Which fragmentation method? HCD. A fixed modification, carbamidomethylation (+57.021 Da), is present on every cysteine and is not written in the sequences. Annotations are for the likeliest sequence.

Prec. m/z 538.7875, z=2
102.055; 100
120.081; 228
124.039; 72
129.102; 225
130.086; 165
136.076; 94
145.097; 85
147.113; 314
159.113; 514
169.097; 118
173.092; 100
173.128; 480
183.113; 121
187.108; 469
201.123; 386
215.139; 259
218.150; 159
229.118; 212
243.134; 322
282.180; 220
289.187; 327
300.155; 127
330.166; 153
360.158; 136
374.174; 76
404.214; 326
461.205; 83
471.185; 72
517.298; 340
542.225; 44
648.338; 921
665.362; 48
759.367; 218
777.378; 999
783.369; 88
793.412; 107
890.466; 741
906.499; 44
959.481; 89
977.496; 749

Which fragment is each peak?
147.113: y1, 218.150: y2, 289.187: y3, 404.214: y4, 517.298: y5, 648.338: y6, 777.378: y7, 890.466: y8, 977.496: y9, 187.108: b2, 129.102: y1-H2O, 130.086: y1-NH3, 201.123: y2-NH3, 759.367: y7-H2O, 959.481: y9-H2O, 169.097: b2-H2O, 282.180: b3-H2O, 159.113: a2, 215.139: internal LE-CO, 229.118: internal LD, 243.134: internal LE, 300.155: internal LDA, 330.166: internal SLE, 360.158: internal MLD, 374.174: internal LEM, 461.205: internal SLEM, 102.055: E immonium

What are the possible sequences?
VSLEMLDAAK (99%)